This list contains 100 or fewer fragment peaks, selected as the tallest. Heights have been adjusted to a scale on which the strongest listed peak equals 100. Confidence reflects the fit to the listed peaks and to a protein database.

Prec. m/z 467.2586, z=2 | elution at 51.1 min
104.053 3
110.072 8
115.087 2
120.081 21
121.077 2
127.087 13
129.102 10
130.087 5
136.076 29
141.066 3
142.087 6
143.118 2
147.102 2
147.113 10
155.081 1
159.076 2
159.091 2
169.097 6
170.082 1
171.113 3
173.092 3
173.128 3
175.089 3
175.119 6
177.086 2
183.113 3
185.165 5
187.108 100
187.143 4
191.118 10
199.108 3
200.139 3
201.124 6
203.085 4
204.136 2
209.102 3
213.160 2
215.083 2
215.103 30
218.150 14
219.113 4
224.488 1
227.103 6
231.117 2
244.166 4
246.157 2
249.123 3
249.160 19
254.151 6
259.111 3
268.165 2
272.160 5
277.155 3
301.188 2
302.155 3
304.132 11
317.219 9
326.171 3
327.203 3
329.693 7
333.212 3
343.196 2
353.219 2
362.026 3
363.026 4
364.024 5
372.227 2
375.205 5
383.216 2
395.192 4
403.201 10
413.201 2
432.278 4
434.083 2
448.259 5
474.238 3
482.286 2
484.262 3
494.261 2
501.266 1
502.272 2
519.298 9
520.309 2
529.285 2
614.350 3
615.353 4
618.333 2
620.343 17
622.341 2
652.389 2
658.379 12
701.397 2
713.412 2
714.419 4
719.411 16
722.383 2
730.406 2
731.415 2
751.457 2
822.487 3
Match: DVVTAMVAK
Match probability: 0.99
PTMs: none | Chemical formula: C40H72N10O13S | Theoretical neutral mass: 932.5001 Da | Precursor mass error: +2.7 ppm | Matched intensity: 46% | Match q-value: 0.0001 | Protein: AAA+ ATPase domain-containing protein (CHLRE_02g107050v5, A0A2K3E2P7) | Position in protein: 1343-1351 | Stretches of unproven order: D1-V2
Peaks accounted for:
- imm(M), 104.053
- y1-H2O, 129.102
- y1-NH3, 130.087
- y1, 147.113
- a2, 187.108
- y2-H2O, 200.139
- y2-NH3, 201.124
- b2, 215.103
- y2, 218.150
- VTA-H2O internal, 254.151
- VTA internal, 272.160
- AMV internal, 302.155
- TAM internal, 304.132
- y3, 317.219
- VTAM internal, 403.201
- y4, 448.259
- y5-NH3, 502.272
- y5, 519.298
- y6, 620.343
- y7-H2O, 701.397
- y7, 719.411
Likely co-fragmented peptide: AFVIEAGPK [z=2] - b2 219.113, y2 244.166, y3 301.188, y4 372.227, y5 501.266, y6 614.350

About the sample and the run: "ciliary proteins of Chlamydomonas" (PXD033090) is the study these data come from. Sampled organism(s): Chlamydomonas reinhardtii. Recorded for this sample: strain: 21gr (CC-1690, mt+); genotype: wild type; material: cilia. Digestion enzyme: trypsin. Instrument: Q Exactive HF (fragmentation by HCD).